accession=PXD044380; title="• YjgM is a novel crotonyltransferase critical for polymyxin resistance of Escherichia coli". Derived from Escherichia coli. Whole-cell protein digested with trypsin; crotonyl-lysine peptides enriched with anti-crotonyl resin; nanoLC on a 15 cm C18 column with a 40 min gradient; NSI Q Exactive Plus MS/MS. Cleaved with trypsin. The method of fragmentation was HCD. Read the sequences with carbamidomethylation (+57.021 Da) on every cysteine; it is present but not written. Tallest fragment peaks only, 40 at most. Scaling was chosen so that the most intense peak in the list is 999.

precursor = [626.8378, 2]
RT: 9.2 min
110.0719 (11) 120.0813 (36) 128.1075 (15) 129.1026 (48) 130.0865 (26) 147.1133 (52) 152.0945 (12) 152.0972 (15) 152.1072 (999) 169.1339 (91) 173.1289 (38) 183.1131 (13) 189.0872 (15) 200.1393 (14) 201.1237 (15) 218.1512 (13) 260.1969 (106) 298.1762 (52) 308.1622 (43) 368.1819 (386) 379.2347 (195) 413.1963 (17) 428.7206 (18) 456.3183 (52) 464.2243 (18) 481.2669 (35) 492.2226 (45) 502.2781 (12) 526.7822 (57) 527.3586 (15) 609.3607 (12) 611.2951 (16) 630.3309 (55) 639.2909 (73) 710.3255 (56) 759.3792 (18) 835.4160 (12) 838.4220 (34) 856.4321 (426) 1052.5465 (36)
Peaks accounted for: {"immonium H": 110.07, "immonium F": 120.08, "y1-H2O": 129.10, "y1-NH3": 130.09, "y1": 147.11, "a2": 173.13, "b2-H2O": 183.11, "y2-H2O": 200.14, "b2": 201.12, "y2": 218.15, "b3-H2O": 379.23, "AGHF internal": 413.20, "y8++": 428.72, "PEAGH internal": 492.22, "y4": 502.28, "y9++": 526.78, "y6": 630.33, "PEAGHF internal": 639.29, "y7": 759.38, "y8-H2O": 838.42, "y8": 856.43, "y9": 1052.55}
Possible identities:
1. VTK[Crotonyl]PEAGHFAK | firm, 99%
Modified residues: crotonylation on K3; Precursor mass error: -0.1 ppm; Explained intensity: 39%; Taxon: Escherichia coli; Neutral mass: 1251.661 Da; Order not fixed by the main ion series: V1-T2, A6-G7, H8-F9